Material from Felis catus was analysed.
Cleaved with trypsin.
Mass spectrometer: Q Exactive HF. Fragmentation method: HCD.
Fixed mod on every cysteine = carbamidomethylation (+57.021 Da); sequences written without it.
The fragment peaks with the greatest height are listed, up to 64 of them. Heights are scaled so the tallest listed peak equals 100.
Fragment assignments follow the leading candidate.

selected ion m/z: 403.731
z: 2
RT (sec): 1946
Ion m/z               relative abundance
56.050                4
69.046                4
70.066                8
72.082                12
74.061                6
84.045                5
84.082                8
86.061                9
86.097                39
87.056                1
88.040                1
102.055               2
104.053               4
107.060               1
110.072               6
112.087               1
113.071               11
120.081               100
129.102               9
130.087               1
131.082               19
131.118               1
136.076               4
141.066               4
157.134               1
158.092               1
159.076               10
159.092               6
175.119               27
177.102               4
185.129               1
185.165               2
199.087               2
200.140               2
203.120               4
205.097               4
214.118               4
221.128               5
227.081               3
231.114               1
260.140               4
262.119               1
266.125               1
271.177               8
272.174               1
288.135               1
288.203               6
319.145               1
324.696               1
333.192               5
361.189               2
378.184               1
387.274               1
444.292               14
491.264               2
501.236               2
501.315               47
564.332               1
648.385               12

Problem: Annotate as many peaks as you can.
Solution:
immonium V	72.08
immonium T	74.06
immonium L/I	86.10
immonium N	87.06
immonium R-NH3	112.09
immonium F	120.08
a(2)	131.08
b(2)-H2O	141.07
y(1)-NH3	158.09
b(2)	159.08
y(1)	175.12
internal-NV	214.12
internal-FN	262.12
y(2)-NH3	271.18
b(3)-H2O	288.14
y(2)	288.20
y(5)^2	324.70
internal-FNV	361.19
y(3)	387.27
y(4)	501.32
y(5)	648.39

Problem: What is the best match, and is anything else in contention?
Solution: GTFNVIR
Est. probability: 0.98

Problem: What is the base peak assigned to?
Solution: Ion immonium F is the peak at m/z 120.081: the immonium ion of phenylalanine.

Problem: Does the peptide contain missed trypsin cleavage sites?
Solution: Missed sites: 0.